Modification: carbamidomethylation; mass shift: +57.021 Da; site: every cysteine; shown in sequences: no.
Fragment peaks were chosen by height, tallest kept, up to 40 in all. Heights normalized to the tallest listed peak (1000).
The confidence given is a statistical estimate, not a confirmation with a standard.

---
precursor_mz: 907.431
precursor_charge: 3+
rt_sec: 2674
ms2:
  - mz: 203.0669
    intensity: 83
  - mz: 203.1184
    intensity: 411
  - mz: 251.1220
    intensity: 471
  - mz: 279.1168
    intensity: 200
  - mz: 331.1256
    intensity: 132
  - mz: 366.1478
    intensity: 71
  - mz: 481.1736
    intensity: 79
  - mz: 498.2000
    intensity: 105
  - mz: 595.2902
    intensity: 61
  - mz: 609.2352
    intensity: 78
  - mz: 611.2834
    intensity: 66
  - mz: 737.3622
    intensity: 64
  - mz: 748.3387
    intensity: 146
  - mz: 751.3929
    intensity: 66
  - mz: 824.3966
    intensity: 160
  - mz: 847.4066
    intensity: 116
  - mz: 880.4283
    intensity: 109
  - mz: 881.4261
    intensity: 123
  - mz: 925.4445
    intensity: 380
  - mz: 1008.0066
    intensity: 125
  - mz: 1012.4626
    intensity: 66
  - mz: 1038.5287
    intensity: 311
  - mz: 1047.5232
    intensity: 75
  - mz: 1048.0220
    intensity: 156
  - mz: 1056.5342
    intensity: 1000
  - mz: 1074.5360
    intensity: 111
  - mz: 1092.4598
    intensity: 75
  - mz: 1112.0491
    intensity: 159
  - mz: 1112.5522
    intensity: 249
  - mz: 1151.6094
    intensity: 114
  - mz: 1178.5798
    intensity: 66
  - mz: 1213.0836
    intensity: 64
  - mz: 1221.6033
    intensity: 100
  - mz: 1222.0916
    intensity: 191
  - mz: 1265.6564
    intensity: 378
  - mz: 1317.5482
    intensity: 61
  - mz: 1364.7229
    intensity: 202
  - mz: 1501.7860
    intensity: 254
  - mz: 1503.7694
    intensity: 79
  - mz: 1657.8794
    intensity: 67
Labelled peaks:
- int SD, 203.0669
- a2, 251.1220
- b2, 279.1168
- int SDQ, 331.1256
- b3, 366.1478
- b4, 481.1736
- b5, 609.2352
- y7, 737.3622
- y14++, 751.3929
- y8, 824.3966
- y9, 925.4445
- y20++, 1008.0066
- y10, 1038.5287
- y21-H2O++, 1047.5232
- y21-NH3++, 1048.0220
- y21++, 1056.5342
- y22-NH3++, 1112.0491
- y22-NH3++ isotope, 1112.5522
- y11, 1151.6094
- y24-NH3++, 1213.0836
- y24++, 1221.6033
- y12, 1265.6564
- y13, 1364.7229
- y14, 1501.7860
- y16, 1657.8794
Top hit: FMSDQPGGNEGVHVNIITSSTGMSVR
Confidence: 99%
PTMs: none
Molecular formula: C113H182N34O40S2
Matched intensity: 74%
Bond coverage: 14 of 25
Species: Gibberella zeae
Neutral mass: 2719.271 Da
Residues whose order the peaks leave open: F1-M2, G7-E10, G11-V12, S20-R26

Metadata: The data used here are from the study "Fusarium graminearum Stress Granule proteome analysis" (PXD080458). The sample was prepared from Fusarium graminearum. Conditions of this sample: extract: stress granule-enriched fraction. Proteolysis: trypsin. These spectra were measured on Q Exactive.